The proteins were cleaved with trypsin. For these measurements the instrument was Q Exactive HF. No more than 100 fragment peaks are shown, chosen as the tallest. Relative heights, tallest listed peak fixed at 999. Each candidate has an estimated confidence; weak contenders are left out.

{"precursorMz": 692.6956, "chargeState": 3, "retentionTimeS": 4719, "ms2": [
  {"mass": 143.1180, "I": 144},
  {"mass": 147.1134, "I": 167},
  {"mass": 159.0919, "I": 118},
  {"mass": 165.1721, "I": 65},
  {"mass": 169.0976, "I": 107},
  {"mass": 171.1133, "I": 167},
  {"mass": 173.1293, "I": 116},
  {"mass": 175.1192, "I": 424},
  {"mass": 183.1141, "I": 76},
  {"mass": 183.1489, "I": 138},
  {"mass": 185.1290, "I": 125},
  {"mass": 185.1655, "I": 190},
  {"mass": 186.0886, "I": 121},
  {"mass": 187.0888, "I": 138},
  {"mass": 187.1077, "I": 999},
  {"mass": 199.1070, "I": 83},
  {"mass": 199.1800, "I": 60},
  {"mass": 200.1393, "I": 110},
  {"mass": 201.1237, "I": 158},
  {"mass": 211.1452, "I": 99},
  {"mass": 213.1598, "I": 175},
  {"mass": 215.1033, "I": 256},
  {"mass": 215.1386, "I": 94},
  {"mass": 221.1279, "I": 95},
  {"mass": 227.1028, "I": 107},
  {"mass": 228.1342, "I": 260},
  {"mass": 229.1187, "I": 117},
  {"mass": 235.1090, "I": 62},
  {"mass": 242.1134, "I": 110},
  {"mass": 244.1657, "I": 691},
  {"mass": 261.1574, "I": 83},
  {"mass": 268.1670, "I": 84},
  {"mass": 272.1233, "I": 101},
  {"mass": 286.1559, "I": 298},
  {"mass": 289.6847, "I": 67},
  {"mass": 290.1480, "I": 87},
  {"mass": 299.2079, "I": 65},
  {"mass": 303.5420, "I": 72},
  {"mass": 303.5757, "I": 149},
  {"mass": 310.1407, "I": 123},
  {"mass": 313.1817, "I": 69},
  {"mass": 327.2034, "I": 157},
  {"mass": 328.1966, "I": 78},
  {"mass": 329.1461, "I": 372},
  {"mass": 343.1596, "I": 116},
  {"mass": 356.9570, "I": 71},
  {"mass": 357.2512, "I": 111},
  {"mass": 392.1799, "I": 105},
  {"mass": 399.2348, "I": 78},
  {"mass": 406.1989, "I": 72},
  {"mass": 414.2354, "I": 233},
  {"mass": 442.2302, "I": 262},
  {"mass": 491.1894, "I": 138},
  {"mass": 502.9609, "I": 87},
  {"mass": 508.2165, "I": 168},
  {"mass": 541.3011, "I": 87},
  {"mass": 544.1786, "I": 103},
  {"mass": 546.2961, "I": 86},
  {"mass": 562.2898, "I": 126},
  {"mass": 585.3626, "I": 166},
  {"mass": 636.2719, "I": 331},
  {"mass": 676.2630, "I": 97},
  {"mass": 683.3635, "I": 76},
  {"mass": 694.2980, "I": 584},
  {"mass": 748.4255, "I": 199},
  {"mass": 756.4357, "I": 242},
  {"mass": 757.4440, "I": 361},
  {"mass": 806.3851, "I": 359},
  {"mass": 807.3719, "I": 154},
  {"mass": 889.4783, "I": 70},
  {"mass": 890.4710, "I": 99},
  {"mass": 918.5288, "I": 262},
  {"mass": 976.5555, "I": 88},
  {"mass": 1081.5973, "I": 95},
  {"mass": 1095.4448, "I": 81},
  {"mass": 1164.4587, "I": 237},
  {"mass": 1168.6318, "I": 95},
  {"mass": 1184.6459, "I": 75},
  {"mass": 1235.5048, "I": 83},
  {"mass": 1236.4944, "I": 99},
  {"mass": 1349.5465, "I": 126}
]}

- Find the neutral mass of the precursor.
  The neutral mass is 2075.065 Da, from (m/z − 1.00728) × 3.

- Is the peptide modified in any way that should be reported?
  The answer is no.

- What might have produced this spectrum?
  VWIGTSYTSYGLYEVIPK [high]

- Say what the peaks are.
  {"y1": 147.1134, "W immonium": 159.0919, "y2": 244.1657, "b2": 286.1559, "y3": 357.2512, "y9(2+)": 541.3011, "y5": 585.3626, "y6": 748.4255, "y8": 918.5288, "y9": 1081.5973, "y10": 1168.6318}

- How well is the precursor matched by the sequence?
  Taking 692.6945 as the calculated m/z, the error equals +1.6 ppm.